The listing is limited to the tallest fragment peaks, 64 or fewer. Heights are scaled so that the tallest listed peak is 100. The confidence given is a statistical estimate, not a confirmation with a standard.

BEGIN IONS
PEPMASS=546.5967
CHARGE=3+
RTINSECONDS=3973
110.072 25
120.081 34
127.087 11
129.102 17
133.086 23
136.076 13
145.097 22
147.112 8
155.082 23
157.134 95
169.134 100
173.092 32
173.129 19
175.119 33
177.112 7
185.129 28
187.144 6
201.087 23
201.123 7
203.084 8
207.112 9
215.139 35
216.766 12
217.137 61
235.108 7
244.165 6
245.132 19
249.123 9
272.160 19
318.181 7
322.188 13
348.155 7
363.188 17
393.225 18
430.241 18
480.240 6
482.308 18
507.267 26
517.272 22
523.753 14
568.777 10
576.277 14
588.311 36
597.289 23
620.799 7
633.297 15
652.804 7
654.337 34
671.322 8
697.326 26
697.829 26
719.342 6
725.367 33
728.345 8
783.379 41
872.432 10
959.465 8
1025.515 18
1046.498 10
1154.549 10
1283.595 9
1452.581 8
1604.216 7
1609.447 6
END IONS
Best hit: LMAEFSSFHASPSAR (confident, 99%)
Modifications: none
Calculated mass: 1636.7668 Da
Explained intensity: 35%
Bond coverage: 10 of 14
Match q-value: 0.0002
Protein: Transcriptional coactivator p100 (A0A0F7SXJ9)
Organism: Phaffia rhodozyma
Order taken from the database: L1-M2, A3-E4, P12-A14
Peak labels: 217.14 a2, 588.31 y6, 120.08 immonium F, 725.37 y7, 175.12 y1, 697.83 y13++ isotope, 697.33 y13++, 110.07 immonium H, 597.29 y11++, 517.27 y5, 245.13 b2, 430.24 y4, 363.19 y7++, 523.75 y10++, 1046.50 y10, 872.43 y8, 207.11 y4-NH3++, 959.47 y9, 348.16 int(AEF), 652.80 y12-H2O++, 480.24 y9++

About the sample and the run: The origin of the sample is Phaffia rhodozyma. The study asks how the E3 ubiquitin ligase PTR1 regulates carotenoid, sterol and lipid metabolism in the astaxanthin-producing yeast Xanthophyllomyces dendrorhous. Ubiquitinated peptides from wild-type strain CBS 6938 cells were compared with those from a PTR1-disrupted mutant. Proteolysis: trypsin. These are HCD spectra acquired on Q Exactive HF-X.